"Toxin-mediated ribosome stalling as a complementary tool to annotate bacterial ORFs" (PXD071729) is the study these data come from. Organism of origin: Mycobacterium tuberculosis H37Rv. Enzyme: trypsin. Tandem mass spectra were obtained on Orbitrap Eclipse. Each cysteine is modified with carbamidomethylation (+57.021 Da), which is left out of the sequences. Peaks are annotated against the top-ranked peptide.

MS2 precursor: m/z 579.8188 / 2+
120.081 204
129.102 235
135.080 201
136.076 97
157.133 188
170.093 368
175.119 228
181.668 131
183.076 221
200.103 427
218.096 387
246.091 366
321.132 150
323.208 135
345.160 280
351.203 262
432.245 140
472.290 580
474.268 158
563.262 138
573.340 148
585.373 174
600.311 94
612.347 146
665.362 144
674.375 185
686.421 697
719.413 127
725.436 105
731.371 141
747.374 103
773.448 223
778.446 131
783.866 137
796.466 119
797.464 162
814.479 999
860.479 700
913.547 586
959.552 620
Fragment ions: 175.119 is y1 +R, 472.290 is y4 +PLS, 585.373 is y5 +I, 686.421 is y6 +T, 814.479 is y7 +Q, 913.547 is y8 +V, 246.091 is b2 +NM, 345.160 is b3 +V, 796.466 is y7-H2O, 218.096 is a2
Interpretation: NMVQTIPLSR
Confidence: 0.99
Could also be: none
Modified residues: none; Calculated monoisotopic mass: 1157.6227 Da; Share of listed intensity explained: 42%; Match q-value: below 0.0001
Further peaks fit a co-eluting peptide: AQVSSIVGLER, 2+, precursor 579.83. Ions: 200.103 is b2, 474.268 is y4, 573.340 is y5, 773.448 is y7, 860.479 is y8, 959.552 is y9